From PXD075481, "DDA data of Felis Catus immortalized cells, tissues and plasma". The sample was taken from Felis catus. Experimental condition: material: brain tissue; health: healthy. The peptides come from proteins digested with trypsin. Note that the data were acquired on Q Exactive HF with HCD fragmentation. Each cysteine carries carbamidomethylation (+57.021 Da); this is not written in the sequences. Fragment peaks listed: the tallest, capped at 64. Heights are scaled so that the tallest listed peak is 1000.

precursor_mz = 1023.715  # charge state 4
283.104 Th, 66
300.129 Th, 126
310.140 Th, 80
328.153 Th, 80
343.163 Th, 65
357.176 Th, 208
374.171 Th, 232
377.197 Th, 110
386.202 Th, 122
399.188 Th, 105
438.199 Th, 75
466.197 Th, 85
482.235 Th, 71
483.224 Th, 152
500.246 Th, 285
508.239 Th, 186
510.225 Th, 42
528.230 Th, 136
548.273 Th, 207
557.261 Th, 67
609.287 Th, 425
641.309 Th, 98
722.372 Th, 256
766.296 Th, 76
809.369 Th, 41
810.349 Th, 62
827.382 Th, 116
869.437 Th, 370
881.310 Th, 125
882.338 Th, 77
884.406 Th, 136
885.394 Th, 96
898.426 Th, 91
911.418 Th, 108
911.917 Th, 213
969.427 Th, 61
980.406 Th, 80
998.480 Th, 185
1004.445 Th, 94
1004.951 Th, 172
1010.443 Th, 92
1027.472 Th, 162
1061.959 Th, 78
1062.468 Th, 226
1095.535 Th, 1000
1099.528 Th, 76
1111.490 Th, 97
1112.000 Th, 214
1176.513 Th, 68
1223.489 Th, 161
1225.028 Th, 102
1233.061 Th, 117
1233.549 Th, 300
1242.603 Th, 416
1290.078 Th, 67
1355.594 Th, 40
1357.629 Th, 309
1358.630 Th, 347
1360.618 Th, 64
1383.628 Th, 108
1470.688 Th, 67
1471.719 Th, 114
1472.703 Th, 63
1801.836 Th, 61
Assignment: SLGQNPTEAELQDMINEVDADGNGTIDFPEFLTMMAR, carrying a sodium ion in place of a proton (+21.982 Da) at an undetermined site - 90%
Identified fragments: 300.129 (int(GQN)) | 310.140 (int(PTE-H2O)) | 328.153 (int(PTE)) | 343.163 (int(NEV)) | 357.176 (int(LQD)) | 374.171 (int(FPE)) | 377.197 (y3) | 386.202 (b4) | 399.188 (int(PTEA)) | 482.235 (b5-H2O) | 483.224 (b5-NH3) | 500.246 (b5) | 508.239 (y4) | 528.230 (int(PTEAE)) | 548.273 (y9²⁺) | 609.287 (y5) | 722.372 (y6) | 809.369 (b8-H2O) | 810.349 (b8-NH3) | 827.382 (b8) | 869.437 (y7) | 898.426 (b9) | 998.480 (y8) | 1004.445 (y18²⁺) | 1004.951 (y18²⁺+i) | 1010.443 (b10-NH3) | 1027.472 (b10) | 1061.959 (y19²⁺) | 1095.535 (y9) | 1111.490 (y20²⁺) | 1112.000 (y20²⁺+i) | 1233.061 (y22²⁺) | 1242.603 (y10) | 1357.629 (y11) | 1358.630 (y11+i) | 1383.628 (b13) | 1470.688 (y12)